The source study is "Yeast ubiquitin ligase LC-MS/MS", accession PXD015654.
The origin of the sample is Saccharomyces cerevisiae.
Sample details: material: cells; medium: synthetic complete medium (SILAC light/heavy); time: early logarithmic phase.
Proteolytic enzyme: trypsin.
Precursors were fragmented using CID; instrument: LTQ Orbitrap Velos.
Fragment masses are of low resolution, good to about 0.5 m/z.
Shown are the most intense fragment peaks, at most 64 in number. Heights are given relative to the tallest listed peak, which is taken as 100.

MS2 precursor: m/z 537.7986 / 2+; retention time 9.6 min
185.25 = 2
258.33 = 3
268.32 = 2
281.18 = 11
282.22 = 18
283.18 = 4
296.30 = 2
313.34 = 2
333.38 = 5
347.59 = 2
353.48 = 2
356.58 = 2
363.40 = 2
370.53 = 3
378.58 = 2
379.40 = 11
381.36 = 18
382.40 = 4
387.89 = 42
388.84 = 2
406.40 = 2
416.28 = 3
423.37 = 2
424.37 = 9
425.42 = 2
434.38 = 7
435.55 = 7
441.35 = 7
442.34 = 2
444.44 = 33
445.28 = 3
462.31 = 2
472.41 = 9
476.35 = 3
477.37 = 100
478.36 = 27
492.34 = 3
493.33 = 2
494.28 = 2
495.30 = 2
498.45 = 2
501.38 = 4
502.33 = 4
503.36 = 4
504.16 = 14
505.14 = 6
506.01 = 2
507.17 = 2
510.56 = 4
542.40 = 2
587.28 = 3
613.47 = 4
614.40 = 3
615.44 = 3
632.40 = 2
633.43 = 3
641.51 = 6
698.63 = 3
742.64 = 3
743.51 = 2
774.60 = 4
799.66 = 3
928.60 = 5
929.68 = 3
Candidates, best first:
1. RGGVATVTGEK, probability 90%
Mods: none
Calculated mass: 1073.5829 Da
Matched intensity: 14%
Bonds covered: 6 of 10
Source protein: Nicotinamide/nicotinic acid mononucleotide adenylyltransferase 1 (NMA1, Q06178)
Residues: 268-278
Organism: Saccharomyces cerevisiae
Observed mass: 1073.583 Da
Labelled peaks: 333.38 = y3 | 423.37 = b5-18 | 424.37 = b5-17 | 425.42 = b5-17 isotope | 434.38 = y4 | 441.35 = b5 | 442.34 = b5 isotope | 542.40 = b6 | 613.47 = a7 | 641.51 = b7 | 742.64 = b8 | 743.51 = b8 isotope | 799.66 = b9 | 928.60 = b10 | 929.68 = b10 isotope